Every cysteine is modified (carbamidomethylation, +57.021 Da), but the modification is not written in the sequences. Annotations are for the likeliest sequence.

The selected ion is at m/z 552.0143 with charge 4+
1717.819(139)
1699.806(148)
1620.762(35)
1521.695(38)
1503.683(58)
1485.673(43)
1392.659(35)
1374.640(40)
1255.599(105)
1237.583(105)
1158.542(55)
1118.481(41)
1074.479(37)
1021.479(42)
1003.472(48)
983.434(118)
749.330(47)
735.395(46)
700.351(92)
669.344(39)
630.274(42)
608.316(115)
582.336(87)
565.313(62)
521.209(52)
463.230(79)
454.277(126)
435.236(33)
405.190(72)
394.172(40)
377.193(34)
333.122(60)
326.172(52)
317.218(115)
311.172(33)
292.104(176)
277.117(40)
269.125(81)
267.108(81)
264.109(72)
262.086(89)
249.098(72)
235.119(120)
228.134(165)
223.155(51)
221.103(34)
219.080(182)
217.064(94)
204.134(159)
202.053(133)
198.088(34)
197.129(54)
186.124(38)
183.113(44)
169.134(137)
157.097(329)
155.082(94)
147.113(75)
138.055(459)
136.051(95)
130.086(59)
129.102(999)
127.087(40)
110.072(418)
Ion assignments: none
Possible peptides: no reliable match

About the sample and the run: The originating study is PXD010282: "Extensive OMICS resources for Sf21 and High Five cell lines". Species listed for the study: Spodoptera frugiperda and Trichoplusia ni. Sample conditions: strain: Sf21; material: cells; extract: tryptic peptides, high pH reversed-phase prefractionated; method: MaxQuant Andromeda peak list, HCD FTMS. Protein cleavage by trypsin. Peaks come from MaxQuant's processed lists, in which most multiply charged fragments are given as 1+.